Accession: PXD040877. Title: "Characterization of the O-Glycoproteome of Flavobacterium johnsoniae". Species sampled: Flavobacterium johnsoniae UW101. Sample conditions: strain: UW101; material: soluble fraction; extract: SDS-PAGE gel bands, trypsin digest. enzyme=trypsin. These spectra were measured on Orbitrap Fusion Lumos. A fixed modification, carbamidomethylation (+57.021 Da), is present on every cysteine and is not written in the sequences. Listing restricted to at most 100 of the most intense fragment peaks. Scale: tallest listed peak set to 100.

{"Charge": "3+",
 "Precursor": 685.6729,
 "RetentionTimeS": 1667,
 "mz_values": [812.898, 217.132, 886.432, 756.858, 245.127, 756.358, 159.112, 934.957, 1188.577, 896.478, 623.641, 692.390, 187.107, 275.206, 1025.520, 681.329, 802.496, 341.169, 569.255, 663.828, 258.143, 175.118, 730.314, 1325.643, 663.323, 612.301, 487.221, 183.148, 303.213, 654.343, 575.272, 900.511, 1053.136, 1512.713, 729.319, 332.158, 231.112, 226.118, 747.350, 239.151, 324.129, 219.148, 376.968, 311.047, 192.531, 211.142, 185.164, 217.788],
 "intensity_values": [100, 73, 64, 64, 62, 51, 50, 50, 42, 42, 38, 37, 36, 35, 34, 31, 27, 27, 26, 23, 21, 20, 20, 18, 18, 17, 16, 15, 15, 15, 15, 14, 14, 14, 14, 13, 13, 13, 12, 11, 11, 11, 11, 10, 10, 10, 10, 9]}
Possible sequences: {"VSPFIGEHYEGFSGSSVKK": "99%"}
PTMs: none
Formula: C94H139N23O29
Matched intensity: 70%
Bonds covered: 10 of 18
Source protein: MEROPS peptidase family M16 (Fjoh_3941, A5FCX5)
Taxon: Flavobacterium johnsoniae
Observed mass: 2053.997 Da
Order taken from the database: V1-S2, G6-E7, G11-F12, S13-V17
Identified fragments:
* 159.112 = a2
* 187.107 = b2
* 217.132 = internal-PF-CO
* 245.127 = internal-PF
* 275.206 = y2
* 324.129 = internal-GEH
* 332.158 = internal-SPF
* 623.641 = y17+++
* 663.323 = y12++
* 663.828 = y12++ 13C
* 681.329 = internal-PFIGEH
* 692.390 = y7
* 747.350 = y14-H2O++
* 756.358 = y14++
* 756.858 = y14++ 13C
* 812.898 = y15++
* 886.432 = y16++
* 896.478 = y9
* 934.957 = y17++
* 1025.520 = y10
* 1188.577 = y11
* 1325.643 = y12